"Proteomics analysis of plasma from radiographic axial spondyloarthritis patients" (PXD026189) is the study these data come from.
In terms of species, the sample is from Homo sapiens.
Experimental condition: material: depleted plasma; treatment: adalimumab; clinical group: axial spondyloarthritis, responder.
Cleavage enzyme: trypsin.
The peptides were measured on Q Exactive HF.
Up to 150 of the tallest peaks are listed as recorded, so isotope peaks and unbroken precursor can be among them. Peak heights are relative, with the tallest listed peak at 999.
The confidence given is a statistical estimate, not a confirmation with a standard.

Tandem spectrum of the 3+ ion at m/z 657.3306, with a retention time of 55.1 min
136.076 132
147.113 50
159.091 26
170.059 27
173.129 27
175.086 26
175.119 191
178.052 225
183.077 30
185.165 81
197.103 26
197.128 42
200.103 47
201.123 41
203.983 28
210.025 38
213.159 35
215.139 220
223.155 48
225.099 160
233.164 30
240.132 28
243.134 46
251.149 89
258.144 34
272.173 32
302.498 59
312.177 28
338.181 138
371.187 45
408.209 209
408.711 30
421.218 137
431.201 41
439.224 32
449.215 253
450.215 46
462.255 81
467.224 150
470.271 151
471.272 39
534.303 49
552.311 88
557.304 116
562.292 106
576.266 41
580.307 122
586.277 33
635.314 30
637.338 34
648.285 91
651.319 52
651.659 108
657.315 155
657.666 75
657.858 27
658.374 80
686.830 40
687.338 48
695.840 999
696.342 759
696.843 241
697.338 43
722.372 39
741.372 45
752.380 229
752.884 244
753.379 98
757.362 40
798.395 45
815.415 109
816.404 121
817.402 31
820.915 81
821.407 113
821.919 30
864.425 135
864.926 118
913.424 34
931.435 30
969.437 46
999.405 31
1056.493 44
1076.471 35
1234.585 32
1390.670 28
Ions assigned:
- y1, 175.119
- y6, 815.415
- y6^2, 408.209
- y11, 1390.670
- y11^2, 695.840
- y12^2, 752.380
- y13^2, 820.915
- y14^2, 864.425
- b2, 243.134
- b4, 467.224
- b5, 580.307
- y6-NH3, 798.395
- y7-NH3, 913.424
- y8-NH3, 1076.471
- y11-H2O^2, 686.830
- b4-H2O, 449.215
- b5-H2O, 562.292
- a2, 215.139
- a5, 552.311
- parent-H2O^3, 651.319
- parent-NH3^3, 651.659
- int(LS-CO), 173.129
- int(SH-CO), 197.103
- int(LS), 201.123
- int(HL-CO), 223.155
- int(SH), 225.099
- int(HL), 251.149
- int(LSH), 338.181
- int(PSLYD), 576.266
- immonium Y, 136.076
- y6^2+i, 408.711
- b4-H2O+i, 450.215
- y11^2+i, 696.342
- y11^2+2i, 696.843
- y11^2+3i, 697.338
- y12^2+i, 752.884
- y14^2+i, 864.926
Possible peptides:
#1 ELSHLPSLYDYSAYRR	90%
Modified residues: none
Molecular formula: C89H132N24O27
Mass error: +0.3 ppm
Explained intensity: 66%
Order taken from the database: E1-L2, P6-D10, Y11-R15